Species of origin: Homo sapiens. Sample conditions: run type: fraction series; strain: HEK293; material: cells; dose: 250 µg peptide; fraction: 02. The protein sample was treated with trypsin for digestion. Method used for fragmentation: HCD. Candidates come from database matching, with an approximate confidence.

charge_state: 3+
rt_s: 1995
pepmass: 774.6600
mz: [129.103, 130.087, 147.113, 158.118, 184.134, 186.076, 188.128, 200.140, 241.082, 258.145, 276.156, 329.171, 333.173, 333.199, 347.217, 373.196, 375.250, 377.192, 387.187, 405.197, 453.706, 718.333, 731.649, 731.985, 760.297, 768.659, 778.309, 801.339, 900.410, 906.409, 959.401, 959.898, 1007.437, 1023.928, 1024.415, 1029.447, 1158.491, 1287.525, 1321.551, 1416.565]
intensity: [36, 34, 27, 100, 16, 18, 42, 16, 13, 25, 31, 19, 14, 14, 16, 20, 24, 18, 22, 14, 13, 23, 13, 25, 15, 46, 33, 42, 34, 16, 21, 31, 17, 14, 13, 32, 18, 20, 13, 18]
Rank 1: EQREEEVEEEEKEEDEEK, confident, 99%
Precursor mass error: -3.7 ppm | Organism: Homo sapiens | Precursor neutral mass: 2320.958 Da | Residues whose order the peaks leave open: Q2-E6, E13-D15
Explained peaks:
precursor-H2O(3+): 768.659
b6: 801.339
y1-H2O: 129.103
b7: 900.410
y1-NH3: 130.087
y6: 778.309
b8: 1029.447
b15(2+) iso1: 959.898
y2: 276.156
y1: 147.113
y17(3+) iso1: 731.985
y2-H2O: 258.145
y3-H2O: 387.187
b15(2+): 959.401
b10: 1287.525
b9: 1158.491
b11: 1416.565
y7: 906.409
y6-H2O: 760.297
y3: 405.197
b16(2+): 1023.928
y16-NH3(2+): 1024.415
b2-NH3: 241.082
y7(2+): 453.706
y17(3+): 731.649